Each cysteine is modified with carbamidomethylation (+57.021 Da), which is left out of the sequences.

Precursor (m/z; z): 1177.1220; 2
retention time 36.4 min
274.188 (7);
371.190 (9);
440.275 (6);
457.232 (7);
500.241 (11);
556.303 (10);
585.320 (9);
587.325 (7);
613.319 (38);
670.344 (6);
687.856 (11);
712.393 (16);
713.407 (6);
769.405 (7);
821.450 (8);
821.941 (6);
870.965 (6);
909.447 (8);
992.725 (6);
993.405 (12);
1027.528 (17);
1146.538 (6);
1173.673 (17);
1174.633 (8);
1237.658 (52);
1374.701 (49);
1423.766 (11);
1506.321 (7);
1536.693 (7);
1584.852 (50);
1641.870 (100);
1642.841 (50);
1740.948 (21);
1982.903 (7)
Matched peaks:
| m/z | ion |
|---|---|
| 909.447 | y8 |
| 1374.701 | y13 |
| 687.856 | y13++ |
| 1584.852 | y15 |
| 1641.870 | y16 |
| 821.450 | y16++ |
| 1740.948 | y17 |
| 870.965 | y17++ |
| 371.190 | b4 |
| 500.241 | b5 |
| 613.319 | b6 |
| 712.393 | b7 |
| 769.405 | b8 |
| 457.232 | internal DVEL |
Match: GVDVELVGPLPTPGISNITTSMR
Assignment confidence: strong
Runners-up: none
Chemical formula: C102H173N27O34S; Precursor mass error: -2.7 ppm; Backbone bonds with an ion: 7 of 22; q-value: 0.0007; Organism: Myxococcus xanthus; Observed mass: 2352.229 Da; Stretches of unproven order: G1-V4, P9-L10, P11-I15, S16-R23

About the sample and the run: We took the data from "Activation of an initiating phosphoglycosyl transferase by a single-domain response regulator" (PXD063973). The origin of the sample is Myxococcus xanthus DK 1622. The sample: strain: DK1622 background; material: cells. The peptides come from proteins digested with trypsin. Fragmentation by HCD; spectra measured on Orbitrap Exploris 480.